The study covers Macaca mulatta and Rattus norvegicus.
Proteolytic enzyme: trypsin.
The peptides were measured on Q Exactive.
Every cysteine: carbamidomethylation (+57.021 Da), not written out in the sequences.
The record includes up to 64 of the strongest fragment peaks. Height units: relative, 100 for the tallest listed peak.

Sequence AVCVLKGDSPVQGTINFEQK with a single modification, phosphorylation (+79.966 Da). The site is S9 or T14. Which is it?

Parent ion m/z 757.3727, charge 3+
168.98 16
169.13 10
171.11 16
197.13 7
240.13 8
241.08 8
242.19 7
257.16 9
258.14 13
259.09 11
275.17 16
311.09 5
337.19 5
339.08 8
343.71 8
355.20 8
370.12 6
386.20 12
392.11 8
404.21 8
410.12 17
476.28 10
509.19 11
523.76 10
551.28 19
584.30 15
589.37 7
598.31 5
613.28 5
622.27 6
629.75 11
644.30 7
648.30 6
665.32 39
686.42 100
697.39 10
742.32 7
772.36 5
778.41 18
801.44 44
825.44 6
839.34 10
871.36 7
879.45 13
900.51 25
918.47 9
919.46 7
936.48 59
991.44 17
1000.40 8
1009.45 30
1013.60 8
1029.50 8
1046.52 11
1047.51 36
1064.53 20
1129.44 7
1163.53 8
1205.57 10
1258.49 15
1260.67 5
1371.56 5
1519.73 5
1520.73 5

The site is S9, and the peptide is written AVCVLKGDS[+79.9663]PVQGTINFEQK. On the basis of y7 at 879.45, y8 at 936.48 and y9 at 1064.53, the site that fits is S9, not T14.

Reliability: 0.90
Interpreted peaks: y8 = 936.48, y5 = 665.32, y9-NH3 = 1047.51, y9 = 1064.53, y4 = 551.28, y6 = 778.41, b2 = 171.11, y2 = 275.17, y2-NH3 = 258.14, y7 = 879.45, y3-H2O = 386.20, y9-H2O = 1046.52, y9-H2O 2+ = 523.76, y2-H2O = 257.16, y8-H2O = 918.47, y3 = 404.21, y5-NH3 = 648.30